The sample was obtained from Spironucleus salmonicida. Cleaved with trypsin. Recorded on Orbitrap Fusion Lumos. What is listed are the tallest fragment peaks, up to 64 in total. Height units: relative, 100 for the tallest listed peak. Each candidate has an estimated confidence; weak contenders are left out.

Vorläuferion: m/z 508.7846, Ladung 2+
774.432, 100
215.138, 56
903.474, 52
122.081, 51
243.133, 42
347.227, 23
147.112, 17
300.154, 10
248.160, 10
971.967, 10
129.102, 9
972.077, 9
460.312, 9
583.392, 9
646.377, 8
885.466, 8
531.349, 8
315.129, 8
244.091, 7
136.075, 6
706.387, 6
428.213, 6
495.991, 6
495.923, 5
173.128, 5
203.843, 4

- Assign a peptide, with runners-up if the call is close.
  IEGADALVTK
Chance of being right: 99%

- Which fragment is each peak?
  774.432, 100 [y8]
215.138, 56 [a2]
903.474, 52 [y9]
122.081, 51 [?]
243.133, 42 [b2]
347.227, 23 [y3]
147.112, 17 [y1]
300.154, 10 [b3]
248.160, 10 [y2]
971.967, 10 [?]
129.102, 9 [y1-H2O]
972.077, 9 [?]
460.312, 9 [y4]
583.392, 9 [?]
646.377, 8 [y6]
885.466, 8 [y9-H2O]
531.349, 8 [y5]
315.129, 8 [int GADA]
244.091, 7 [int GAD]
136.075, 6 [?]
706.387, 6 [?]
428.213, 6 [?]
495.991, 6 [?]
495.923, 5 [?]
173.128, 5 [?]
203.843, 4 [?]

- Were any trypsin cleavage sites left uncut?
  None.

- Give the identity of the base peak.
  It is y8 at m/z 774.432: the last 8 residues (GADALVTK), charge 1+.